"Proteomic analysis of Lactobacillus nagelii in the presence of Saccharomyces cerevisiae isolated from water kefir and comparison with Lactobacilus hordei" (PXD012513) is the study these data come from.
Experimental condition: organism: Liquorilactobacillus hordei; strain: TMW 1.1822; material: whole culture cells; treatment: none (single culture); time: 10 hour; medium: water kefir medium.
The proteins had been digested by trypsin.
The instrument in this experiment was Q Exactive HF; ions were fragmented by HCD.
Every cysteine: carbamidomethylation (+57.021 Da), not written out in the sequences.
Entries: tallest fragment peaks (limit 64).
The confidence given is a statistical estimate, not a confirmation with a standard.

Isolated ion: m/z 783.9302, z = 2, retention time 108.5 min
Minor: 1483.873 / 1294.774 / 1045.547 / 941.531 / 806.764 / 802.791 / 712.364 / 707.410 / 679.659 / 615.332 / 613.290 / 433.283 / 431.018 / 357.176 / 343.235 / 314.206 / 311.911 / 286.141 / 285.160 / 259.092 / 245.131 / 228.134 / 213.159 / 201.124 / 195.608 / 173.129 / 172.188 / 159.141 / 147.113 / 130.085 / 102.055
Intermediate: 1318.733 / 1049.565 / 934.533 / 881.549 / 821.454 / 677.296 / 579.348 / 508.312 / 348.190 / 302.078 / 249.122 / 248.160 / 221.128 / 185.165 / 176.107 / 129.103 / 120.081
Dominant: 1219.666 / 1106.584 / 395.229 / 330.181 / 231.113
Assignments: F immonium = 120.081 | y1-18 = 129.103 | y1-17 = 130.085 | y1 = 147.113 | int. TV-28 = 173.129 | int. VL-28 = 185.165 | int. TV = 201.124 | int. VL = 213.159 | a2 = 221.128 | int. LN = 228.134 | b2-18 = 231.113 | y2 = 248.160 | b2 = 249.122 | int. LGD = 286.141 | int. TVL = 314.206 | b3-18 = 330.181 | b3 = 348.190 | y3 = 395.229 | y4 = 508.312 | y5 = 579.348 | y6 = 707.410 | y7 = 821.454 | y8 = 934.533 | y9 = 1049.565 | y10 = 1106.584 | y11 = 1219.666 | y12 = 1318.733
Leading candidate: FTVLGDLNQAIFTK (confidence 0.99)
Formula: C73H115N17O21; Theoretical neutral mass: 1565.8453 Da; Precursor error: +0.3 ppm; Cleavages seen: 12 of 13; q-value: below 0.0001; Taxon: Liquorilactobacillus hordei